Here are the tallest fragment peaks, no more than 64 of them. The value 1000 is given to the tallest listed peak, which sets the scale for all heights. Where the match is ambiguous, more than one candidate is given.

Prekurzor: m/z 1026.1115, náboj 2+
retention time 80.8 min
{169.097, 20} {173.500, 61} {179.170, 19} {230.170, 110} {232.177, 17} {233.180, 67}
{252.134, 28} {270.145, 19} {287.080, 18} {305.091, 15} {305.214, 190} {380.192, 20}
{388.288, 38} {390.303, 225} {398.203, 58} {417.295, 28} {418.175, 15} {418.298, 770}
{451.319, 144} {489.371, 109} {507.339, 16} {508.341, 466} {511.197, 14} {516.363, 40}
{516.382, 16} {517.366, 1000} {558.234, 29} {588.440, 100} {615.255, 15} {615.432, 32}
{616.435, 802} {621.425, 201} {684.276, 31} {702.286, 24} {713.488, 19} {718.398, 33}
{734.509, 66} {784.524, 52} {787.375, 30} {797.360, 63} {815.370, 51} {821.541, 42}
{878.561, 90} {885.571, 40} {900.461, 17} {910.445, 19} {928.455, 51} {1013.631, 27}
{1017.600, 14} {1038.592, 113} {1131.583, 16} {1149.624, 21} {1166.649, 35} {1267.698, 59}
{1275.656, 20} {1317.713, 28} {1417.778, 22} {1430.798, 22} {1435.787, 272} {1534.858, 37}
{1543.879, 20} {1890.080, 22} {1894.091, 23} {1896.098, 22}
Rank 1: [+304.2071]-LVVPATQC[+57.0215]GSLIGK[+304.2071], probability 99%
Modified residues: a TMTpro tag on the N-terminus, carbamidomethylation on C8 and a TMTpro tag on K14
Elemental formula: C79[13C]14H161N19[15N]4O25S
Backbone bonds with an ion: 13 of 13
From protein: Poly(rC) binding protein 1 (Pcbp1, A0A8I6AH91)
Protein positions: 102-115
Protein's organism: Rattus norvegicus
Peak labels: y1 at 451.319; y2 at 508.341; y3 at 621.425; y4 at 734.509; y5 at 821.541; y6 at 878.561; y7 at 1038.592; y8 at 1166.649; y9 at 1267.698; y11 at 1435.787; y11²⁺ at 718.398; y12 at 1534.858; b1 at 418.298; b2 at 517.366; b3 at 616.435; b4 at 713.488; b5 at 784.524; b6 at 885.571; b7 at 1013.631; b10 at 1317.713; b11 at 1430.798; b12 at 1543.879; y8-NH3 at 1149.624; y11-H2O at 1417.778; a1 at 390.303; a2 at 489.371; a3 at 588.440; p-NH3²⁺ at 1017.600; PA internal at 169.097; PAT-H2O internal at 252.134; PAT internal at 270.145; C[+57.0215]GS-H2O internal at 287.080; C[+57.0215]GS internal at 305.091; PATQ internal at 398.203; C[+57.0215]GSL internal at 418.175; PATQC[+57.0215] internal at 558.234; PATQC[+57.0215]G internal at 615.255; cleaved tag at 305.214

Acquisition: Sample from Rattus norvegicus. Sample details: material: whole brain. The protein sample was treated with trypsin for digestion. Tandem mass spectra were obtained on Orbitrap Fusion by means of HCD fragmentation.